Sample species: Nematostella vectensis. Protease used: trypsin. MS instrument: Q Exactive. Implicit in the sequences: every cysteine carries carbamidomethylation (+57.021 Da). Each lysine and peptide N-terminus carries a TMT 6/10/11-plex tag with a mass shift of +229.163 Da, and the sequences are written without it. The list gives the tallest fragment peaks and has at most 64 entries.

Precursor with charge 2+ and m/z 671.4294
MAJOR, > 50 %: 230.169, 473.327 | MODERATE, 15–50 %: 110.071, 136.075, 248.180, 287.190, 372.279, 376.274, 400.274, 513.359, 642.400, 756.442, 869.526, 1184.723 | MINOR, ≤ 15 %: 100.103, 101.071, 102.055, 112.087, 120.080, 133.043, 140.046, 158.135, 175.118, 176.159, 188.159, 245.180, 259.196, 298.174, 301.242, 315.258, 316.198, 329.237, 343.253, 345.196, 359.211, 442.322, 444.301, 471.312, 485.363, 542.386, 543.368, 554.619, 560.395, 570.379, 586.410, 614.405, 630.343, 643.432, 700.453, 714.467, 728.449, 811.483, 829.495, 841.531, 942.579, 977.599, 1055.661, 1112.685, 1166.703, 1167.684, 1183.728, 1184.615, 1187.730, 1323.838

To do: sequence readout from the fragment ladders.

Converting the precursor at m/z 671.4294 (2+) to neutral mass gives 1340.844 Da.

y series, reading in from the C-terminus, initial value water plus a proton (19.018):
y1 376.274: +357.256 = K(+229.16)
y2 473.327: +97.053 = P
y3 586.410: +113.083 = L/I
y4 700.453: +114.043 = N
y5 829.495: +129.042 = E
y6 942.579: +113.084 = L/I
y7 1055.661: +113.082 = L/I
Mass difference, last y ion to MH+: 286.19 = G with the terminal +229.16

b-ion ladder, read starting at the N-terminus, from a single proton (1.007):
b1 287.190: +286.183 = G with the terminal +229.16
b2 400.274: +113.084 = L/I
b3 513.359: +113.085 = L/I
b4 642.400: +129.041 = E
b5 756.442: +114.042 = N
b6 869.526: +113.084 = L/I
Subtract the last b ion from the whole peptide (MH+, less water): 454.31 = perhaps K(+229.16) + P (order unknown)

The matched sequence, GIIENLPK, has a theoretical mass of 1340.843 Da. The ladders do not distinguish L from I.

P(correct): 0.99
Peak identities:
  102.055 imm(E)
  230.169 intact tag
  259.196 a1
  287.190 b1
  372.279 a2
  376.274 y1
  400.274 b2
  473.327 y2
  485.363 a3
  513.359 b3
  586.410 y3
  614.405 a4
  642.400 b4
  700.453 y4
  728.449 a5
  756.442 b5
  811.483 y5-18
  829.495 y5
  841.531 a6
  869.526 b6
  942.579 y6
  1055.661 y7